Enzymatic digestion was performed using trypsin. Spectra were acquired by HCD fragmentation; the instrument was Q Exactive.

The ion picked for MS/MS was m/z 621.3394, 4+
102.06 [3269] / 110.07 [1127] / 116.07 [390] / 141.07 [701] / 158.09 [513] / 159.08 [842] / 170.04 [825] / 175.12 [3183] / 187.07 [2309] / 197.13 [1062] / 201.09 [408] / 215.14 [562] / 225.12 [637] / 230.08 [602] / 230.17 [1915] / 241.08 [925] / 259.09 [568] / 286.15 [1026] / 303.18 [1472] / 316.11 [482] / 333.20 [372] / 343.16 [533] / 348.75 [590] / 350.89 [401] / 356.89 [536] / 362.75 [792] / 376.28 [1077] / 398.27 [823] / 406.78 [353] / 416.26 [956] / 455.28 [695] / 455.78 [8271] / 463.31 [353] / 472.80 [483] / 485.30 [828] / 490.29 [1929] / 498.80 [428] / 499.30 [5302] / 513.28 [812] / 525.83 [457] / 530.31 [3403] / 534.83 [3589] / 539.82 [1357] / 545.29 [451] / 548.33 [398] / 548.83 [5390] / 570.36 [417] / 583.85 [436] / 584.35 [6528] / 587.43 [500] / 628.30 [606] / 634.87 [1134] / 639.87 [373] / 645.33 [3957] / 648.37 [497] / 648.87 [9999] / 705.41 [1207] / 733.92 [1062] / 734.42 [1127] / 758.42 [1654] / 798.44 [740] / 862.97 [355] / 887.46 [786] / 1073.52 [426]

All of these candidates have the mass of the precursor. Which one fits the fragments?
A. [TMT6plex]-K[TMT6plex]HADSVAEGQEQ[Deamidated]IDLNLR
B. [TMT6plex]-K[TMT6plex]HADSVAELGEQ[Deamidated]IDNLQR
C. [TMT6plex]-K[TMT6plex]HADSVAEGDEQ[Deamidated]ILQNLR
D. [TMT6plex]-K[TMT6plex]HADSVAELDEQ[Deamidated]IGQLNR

B

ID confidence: 0.99
Annotation: y1 = 175.12, y2 = 303.18, y3 = 416.26, y4 = 530.31, y5 = 645.33, y6 = 758.42, y7 = 887.46, y9 = 1073.52, b1 = 587.43, b2^2 = 362.75, b3^2 = 398.27, b4^2 = 455.78, b5^2 = 499.30, b5^3 = 333.20, b6^2 = 548.83, b7^2 = 584.35, b8^2 = 648.87, b9^2 = 705.41, b10^2 = 733.92, b11^2 = 798.44, b12^2 = 862.97, y1-NH3 = 158.09, y2-NH3 = 286.15, y4-NH3 = 513.28, y5-NH3 = 628.30, b5-H2O^2 = 490.29, b6-H2O^2 = 539.82, b8-H2O^2 = 639.87, internal-AD-CO = 159.08, internal-AD = 187.07, internal-AE = 201.09, internal-DN = 230.08, internal-EQ[Deamidated]-H2O = 241.08, internal-EQ[Deamidated] = 259.09, internal-GEQ[Deamidated] = 316.11, internal-IDN = 343.16, Imm-E = 102.06, Imm-H = 110.07, whole tag = 230.17, b10^2 isotope = 734.42